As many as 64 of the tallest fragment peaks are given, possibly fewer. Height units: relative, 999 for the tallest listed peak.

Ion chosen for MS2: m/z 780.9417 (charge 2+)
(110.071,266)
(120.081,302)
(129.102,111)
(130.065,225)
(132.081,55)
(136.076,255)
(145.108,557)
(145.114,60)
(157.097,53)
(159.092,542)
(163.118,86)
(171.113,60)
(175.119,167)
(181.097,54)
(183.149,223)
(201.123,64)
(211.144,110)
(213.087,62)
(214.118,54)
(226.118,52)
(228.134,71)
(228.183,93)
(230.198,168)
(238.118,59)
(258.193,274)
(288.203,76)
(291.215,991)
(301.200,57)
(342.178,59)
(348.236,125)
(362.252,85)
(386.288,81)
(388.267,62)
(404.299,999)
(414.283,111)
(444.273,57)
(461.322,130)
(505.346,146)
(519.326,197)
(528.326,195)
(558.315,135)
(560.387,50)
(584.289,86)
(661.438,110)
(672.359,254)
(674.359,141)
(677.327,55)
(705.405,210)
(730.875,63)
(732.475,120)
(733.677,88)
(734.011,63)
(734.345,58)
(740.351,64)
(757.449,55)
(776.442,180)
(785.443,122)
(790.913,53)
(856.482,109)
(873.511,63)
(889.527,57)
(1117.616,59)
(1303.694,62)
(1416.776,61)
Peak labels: 145.108 (intact tag), 159.092 (imm. W), 228.134 (internal NL), 230.198 (a1), 258.193 (b1), 291.215 (y1), 342.178 (internal NNL), 386.288 (y2-H2O), 404.299 (y2), 444.273 (b2), 519.326 (y3), 558.315 (b3), 672.359 (b4), 705.405 (y4), 757.449 (a5), 776.442 (y5), 785.443 (b5), 856.482 (b6), 889.527 (y6), 1117.616 (y8), 1303.694 (y9)
Candidate: (+144.10)-LWNNLAWDLK(+144.10) (prob. 0.99)
Calculated monoisotopic mass: 1559.8704 Da
Matched intensity: 54%
Cleavages seen: 9 of 9
Protein: Epididymis-specific alpha-mannosidase (Man2b2, O54782)
Residues: 807-816
Species: Mus musculus
Order not shown by the fragments: none

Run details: This sample is of Mus musculus origin. Sample conditions: material: sperm; itraq mix: Cmtm4 knockout and wild type. Cleavage enzyme: trypsin. Data acquired on Q Exactive.